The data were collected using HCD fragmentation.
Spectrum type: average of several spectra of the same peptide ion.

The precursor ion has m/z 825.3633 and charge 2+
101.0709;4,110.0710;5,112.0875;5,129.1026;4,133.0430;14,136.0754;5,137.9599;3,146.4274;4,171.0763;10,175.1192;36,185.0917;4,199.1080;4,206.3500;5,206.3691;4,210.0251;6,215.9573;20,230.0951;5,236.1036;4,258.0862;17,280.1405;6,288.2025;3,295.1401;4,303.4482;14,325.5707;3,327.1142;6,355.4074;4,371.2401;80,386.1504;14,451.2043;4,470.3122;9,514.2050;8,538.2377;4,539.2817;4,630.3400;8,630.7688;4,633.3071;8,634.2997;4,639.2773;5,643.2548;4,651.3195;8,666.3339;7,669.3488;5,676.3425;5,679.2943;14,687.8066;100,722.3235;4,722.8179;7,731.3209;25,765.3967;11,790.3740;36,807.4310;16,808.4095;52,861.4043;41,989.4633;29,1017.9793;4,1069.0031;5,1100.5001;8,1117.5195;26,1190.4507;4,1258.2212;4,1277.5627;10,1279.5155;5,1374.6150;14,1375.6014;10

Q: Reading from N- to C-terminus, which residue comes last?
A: Arginine (R).

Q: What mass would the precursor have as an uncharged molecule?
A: It is 1648.712 Da, since (m/z − 1.00728) × 2 gives that value.

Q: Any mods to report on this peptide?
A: Yes. Modification entry: carbamidomethylation on C5, carbamidomethylation on C9 and carbamidomethylation on C10.

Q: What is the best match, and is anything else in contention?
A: TSSPC(cam)QQAC(cam)C(cam)VPVR
Match confidence: 99%
Competing matches: none close

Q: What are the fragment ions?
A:
m/z 175.1192: y1
m/z 371.2401: y3
m/z 470.3122: y4
m/z 630.3400: y5
m/z 790.3740: y6
m/z 861.4043: y7
m/z 989.4633: y8
m/z 1117.5195: y9
m/z 1277.5627: y10
m/z 639.2773: y10²⁺
m/z 1374.6150: y11
m/z 687.8066: y11²⁺
m/z 731.3209: y12²⁺
m/z 1279.5155: b11
m/z 1100.5001: y9-NH3
m/z 630.7688: y10-NH3²⁺
m/z 679.2943: y11-NH3²⁺
m/z 722.3235: y12-H2O²⁺
m/z 722.8179: y12-NH3²⁺
m/z 171.0763: b2-H2O
m/z 643.2548: b6-H2O
m/z 185.0917: internal SP
m/z 230.0951: internal PC(cam)-CO
m/z 258.0862: internal PC(cam)
m/z 386.1504: internal PC(cam)Q
m/z 514.2050: internal PC(cam)QQ
m/z 101.0709: imm(Q)
m/z 112.0875: imm(R-NH3)
m/z 133.0430: imm(C(cam))
m/z 1375.6014: y11 M+1

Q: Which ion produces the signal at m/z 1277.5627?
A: You are looking at y10 at m/z 1277.5627, which corresponds to the last 10 residues (CQQACCVPVR), charge 1+.

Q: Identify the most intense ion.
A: It is y11²⁺ at m/z 687.8066: the last 11 residues (PCQQACCVPVR), charge 2+.

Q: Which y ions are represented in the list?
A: y1, y3, y4, y5, y6, y7, y8, y9, y10, y11 and y12.

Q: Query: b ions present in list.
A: b11.